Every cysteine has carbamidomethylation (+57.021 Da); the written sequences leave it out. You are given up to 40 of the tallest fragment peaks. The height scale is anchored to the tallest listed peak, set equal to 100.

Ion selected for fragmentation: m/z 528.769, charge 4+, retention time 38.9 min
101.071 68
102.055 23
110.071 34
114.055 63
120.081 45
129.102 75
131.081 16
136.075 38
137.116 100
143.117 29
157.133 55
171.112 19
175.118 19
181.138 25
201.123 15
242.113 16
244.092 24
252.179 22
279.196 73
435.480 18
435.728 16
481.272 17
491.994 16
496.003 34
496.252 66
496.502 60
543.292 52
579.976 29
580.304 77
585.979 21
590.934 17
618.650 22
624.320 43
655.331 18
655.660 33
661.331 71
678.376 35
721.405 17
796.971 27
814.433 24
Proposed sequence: (+42.01)-AQDQGEKENPMRELRIR, 90%
Monoisotopic mass: 2111.0542 Da; Explained intensity: 30%; Backbone bonds with an ion: 7 of 16; Protein match: Large ribosomal subunit protein uL5 (RPL11, P62913); Position in protein: 2-18; Organism: Homo sapiens; Stretches of unproven order: G5-E6, K7-E13, L14-I16
Fragment matches:
ion	m/z
imm(Q)	101.07
imm(E)	102.06
b1+	114.06
y1+	175.12
b2+	242.11
y4++	279.20
y11+++	481.27
y13+++	543.29
y14+++	585.98
y15+++	624.32
y11++	721.41
y13++	814.43

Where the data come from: Sample from Homo sapiens. Recorded for this sample: material: cell lysate; method: SILAC, Q Exactive; silac pair: MCF-10A vs MCF-7. The digest was prepared with trypsin. Fragment ions were generated by HCD.